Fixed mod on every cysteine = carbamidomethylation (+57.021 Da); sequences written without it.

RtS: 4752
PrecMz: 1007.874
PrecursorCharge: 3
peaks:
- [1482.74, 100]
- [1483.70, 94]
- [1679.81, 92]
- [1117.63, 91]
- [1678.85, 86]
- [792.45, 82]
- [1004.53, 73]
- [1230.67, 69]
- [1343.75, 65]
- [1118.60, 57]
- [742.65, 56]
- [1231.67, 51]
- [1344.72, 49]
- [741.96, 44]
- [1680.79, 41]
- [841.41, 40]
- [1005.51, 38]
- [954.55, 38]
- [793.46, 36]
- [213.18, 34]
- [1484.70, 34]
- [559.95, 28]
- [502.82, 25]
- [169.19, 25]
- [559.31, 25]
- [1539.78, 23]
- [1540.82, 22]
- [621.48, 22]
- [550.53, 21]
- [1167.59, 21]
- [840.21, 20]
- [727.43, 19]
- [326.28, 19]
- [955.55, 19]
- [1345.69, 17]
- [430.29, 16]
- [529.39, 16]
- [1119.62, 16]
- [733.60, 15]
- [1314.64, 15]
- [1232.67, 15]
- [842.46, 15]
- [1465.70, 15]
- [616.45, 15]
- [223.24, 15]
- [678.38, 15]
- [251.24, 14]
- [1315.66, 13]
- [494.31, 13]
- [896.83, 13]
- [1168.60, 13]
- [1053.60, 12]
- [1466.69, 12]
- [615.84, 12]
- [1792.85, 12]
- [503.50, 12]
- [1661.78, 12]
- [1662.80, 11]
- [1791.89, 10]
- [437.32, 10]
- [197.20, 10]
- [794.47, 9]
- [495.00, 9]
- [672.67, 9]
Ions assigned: 727.43: y8 | 841.41: y9 +N | 954.55: y10 +I | 1053.60: y11 +V | 1167.59: y12 +N | 1314.64: y13 +F | 1482.74: y15 +PA | 741.96: y15++ | 495.00: y15+++ | 1678.85: y17 +PV | 840.21: y17++ | 1791.89: y18 +L | 251.24: b2 +HI | 437.32: b4 +AD | 621.48: b6 +LA | 678.38: b7 +G | 792.45: b8 +N | 1004.53: b10 +PD | 502.82: b10++ | 1117.63: b11 +L | 559.31: b11++ | 1230.67: b12 +I | 615.84: b12++ | 1343.75: b13 +L | 672.67: b13++ | 1539.78: b15 +PV | 1465.70: y15-NH3 | 223.24: a2 | 793.46: b8 M+1 | 842.46: y9 M+1 | 955.55: y10 M+1 | 1005.51: b10 M+1 | 1118.60: b11 M+1 | 1168.60: y12 M+1 | 1231.67: b12 M+1 | 1315.66: y13 M+1 | 1344.72: b13 M+1 | 1466.69: y15-NH3 M+1 | 1483.70: y15 M+1 | 1540.82: b15 M+1 | 1679.81: y17 M+1 | 1792.85: y18 M+1
Assignment: HIADLAGNPDLILPVPAFNVINGGSHAGNK
ID confidence: secure
Alternatives: none in contention
Mods: none
Matched intensity: 77%
Cleavages seen: 16 of 29
Protein: Beta-enolase (ENO3, P13929)
Measured neutral mass: 3020.600 Da
Order taken from the database: H1-I2, A3-D4, L5-A6, P9-D10, P14-V15, P16-A17, G23-K30

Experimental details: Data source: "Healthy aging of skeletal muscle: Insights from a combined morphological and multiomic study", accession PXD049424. Source organism: Homo sapiens. Sample details: material: skeletal muscle biopsy; clinical group: healthy (no neuromuscular disorder); extract: whole tissue protein lysate, tryptic digest. Digestion was done with trypsin. Instrument: Orbitrap Fusion Lumos, HCD. Fragment m/z values are accurate only to about 0.5.